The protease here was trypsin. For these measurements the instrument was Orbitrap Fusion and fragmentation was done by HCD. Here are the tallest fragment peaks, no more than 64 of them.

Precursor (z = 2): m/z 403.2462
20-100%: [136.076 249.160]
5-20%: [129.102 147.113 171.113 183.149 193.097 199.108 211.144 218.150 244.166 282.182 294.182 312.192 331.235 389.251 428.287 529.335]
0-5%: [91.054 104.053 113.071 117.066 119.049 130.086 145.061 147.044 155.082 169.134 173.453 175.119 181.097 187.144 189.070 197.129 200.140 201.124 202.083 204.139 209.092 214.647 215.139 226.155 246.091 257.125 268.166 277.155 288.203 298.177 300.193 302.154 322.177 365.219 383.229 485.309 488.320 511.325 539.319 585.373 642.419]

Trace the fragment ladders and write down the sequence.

Neutral mass 804.478 Da (precursor m/z 403.2462, 2+).

The y series goes from the C-terminus, and its starting value is water plus a proton (19.018):
y1 147.113: +128.095 = K
y2 218.150: +71.037 = A
y3 331.235: +113.085 = L/I
y4 428.287: +97.052 = P
y5 529.335: +101.048 = T
y6 642.419: +113.084 = L/I
Gap between the last y ion and the whole peptide (MH+): 163.07 = Y

Answer: the peptide is YLTPLAK, with calculated mass 804.475 Da. Caveat: nothing in these steps tells L from I.

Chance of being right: 0.99
Identified fragments:
- y1-H2O, 129.102
- y1-NH3, 130.086
- imm. Y, 136.076
- y1, 147.113
- int. TP-CO, 171.113
- int. TP-H2O, 181.097
- int. PL-CO, 183.149
- int. LT-CO, 187.144
- int. LT-H2O, 197.129
- int. TP, 199.108
- y2-H2O, 200.140
- y2-NH3, 201.124
- int. PL, 211.144
- y4²⁺, 214.647
- int. LT, 215.139
- y2, 218.150
- a2, 249.160
- b2, 277.155
- int. PLA, 282.182
- int. LTP-H2O, 294.182
- int. LTP, 312.192
- y3, 331.235
- int. TPLA, 383.229
- y4, 428.287
- y5-H2O, 511.325
- y5, 529.335
- y6, 642.419